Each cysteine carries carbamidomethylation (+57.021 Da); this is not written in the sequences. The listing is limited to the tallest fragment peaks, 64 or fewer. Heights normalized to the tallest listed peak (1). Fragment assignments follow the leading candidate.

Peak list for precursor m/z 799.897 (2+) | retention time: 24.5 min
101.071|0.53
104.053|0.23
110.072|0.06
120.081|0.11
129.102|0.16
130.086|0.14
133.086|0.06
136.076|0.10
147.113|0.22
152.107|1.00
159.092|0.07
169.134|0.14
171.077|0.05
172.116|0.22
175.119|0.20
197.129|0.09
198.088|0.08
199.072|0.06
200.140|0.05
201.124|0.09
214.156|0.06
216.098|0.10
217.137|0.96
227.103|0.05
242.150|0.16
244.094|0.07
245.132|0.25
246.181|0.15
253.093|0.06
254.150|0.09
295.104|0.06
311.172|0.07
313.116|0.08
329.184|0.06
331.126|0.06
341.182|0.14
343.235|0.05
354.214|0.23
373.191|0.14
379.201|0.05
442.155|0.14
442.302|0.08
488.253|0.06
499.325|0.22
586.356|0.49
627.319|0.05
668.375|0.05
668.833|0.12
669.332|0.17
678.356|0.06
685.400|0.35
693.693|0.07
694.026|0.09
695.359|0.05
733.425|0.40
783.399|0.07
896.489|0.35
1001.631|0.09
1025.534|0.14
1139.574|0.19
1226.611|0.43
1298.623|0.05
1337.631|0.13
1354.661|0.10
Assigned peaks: 147.113 y1+ | 246.181 y2+ | 442.302 y3+ | 499.325 y4+ | 586.356 y5+ | 733.425 y6+ | 896.489 y7+ | 1025.534 y8+ | 1139.574 y9+ | 1226.611 y10+ | 1354.661 y11+ | 245.132 b2+ | 373.191 b3+ | 129.102 y1-H2O+ | 130.086 y1-NH3+ | 1337.631 y11-NH3+ | 668.833 y11-H2O++ | 217.137 a2+ | 198.088 int QS-H2O | 214.156 int LQ-CO | 216.098 int QS | 242.150 int LQ | 244.094 int NE | 254.150 int GK[Crotonyl] | 311.172 int LQS-H2O | 313.116 int SNE-H2O | 329.184 int LQS | 331.126 int SNE | 341.182 int SGK[Crotonyl] | 488.253 int FSGK[Crotonyl] | 101.071 imm. Q | 104.053 imm. M | 120.081 imm. F | 136.076 imm. Y | 669.332 y11-H2O++ iso1
Proposed sequence: MLQSNEYFSGK[Crotonyl]VK
Match confidence: 0.99
Lower-ranked matches: none
Modifications: crotonylation on K11; Formula: C72H111N17O22S; Matched intensity: 65%; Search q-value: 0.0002; Observed mass: 1597.779 Da

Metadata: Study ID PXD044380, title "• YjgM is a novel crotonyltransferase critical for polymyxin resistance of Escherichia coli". Organism: Escherichia coli. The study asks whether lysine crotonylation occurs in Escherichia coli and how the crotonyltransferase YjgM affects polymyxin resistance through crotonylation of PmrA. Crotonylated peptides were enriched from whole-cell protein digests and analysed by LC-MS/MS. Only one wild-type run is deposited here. Recorded for this sample: material: whole-cell protein; genotype: wild type; extract: crotonyl-lysine peptide enrichment. The proteins were cleaved with trypsin. The measurements used Q Exactive as the mass spectrometer and HCD for fragmentation.